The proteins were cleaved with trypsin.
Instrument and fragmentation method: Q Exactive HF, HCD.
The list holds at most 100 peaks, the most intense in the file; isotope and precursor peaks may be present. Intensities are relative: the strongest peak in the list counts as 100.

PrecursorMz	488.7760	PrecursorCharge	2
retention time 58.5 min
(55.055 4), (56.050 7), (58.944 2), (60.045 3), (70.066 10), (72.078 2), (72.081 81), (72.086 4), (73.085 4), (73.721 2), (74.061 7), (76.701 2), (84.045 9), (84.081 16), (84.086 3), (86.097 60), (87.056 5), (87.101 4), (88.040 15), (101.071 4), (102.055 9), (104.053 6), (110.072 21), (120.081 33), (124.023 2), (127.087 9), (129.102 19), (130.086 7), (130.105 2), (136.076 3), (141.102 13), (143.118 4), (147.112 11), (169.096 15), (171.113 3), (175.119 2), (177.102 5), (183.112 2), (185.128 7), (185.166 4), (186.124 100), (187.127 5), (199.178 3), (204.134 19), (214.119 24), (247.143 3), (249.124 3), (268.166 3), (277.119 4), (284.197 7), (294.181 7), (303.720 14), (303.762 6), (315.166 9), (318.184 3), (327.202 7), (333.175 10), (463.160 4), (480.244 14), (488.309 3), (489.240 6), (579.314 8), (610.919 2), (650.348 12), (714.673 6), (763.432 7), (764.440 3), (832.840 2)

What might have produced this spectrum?
NVLAVFEGK (confidence 99%)

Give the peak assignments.
72.081 is Imm-V, 73.085 is Imm-V isotope, 84.045 is Imm-E-H2O, 84.081 is Imm-K-NH3, 86.097 is Imm-L/I, 87.056 is a1, 87.101 is Imm-L/I isotope, 102.055 is Imm-E, 120.081 is Imm-F, 129.102 is y1-H2O, 130.086 is y1-NH3, 130.105 is y1-H2O isotope, 143.118 is int(AV-CO), 147.112 is y1, 171.113 is int(AV), 185.128 is int(LA), 186.124 is a2, 187.127 is a2 isotope, 204.134 is y2, 214.119 is b2, 247.143 is int(VF), 249.124 is int(FE-CO), 277.119 is int(FE), 284.197 is int(VLA), 315.166 is y3-H2O, 327.202 is b3, 333.175 is y3, 480.244 is y4, 579.314 is y5, 650.348 is y6, 763.432 is y7, 764.440 is y7 isotope

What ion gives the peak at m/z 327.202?
The peak at m/z 327.202 is b3: the first 3 residues (NVL), charge 1+.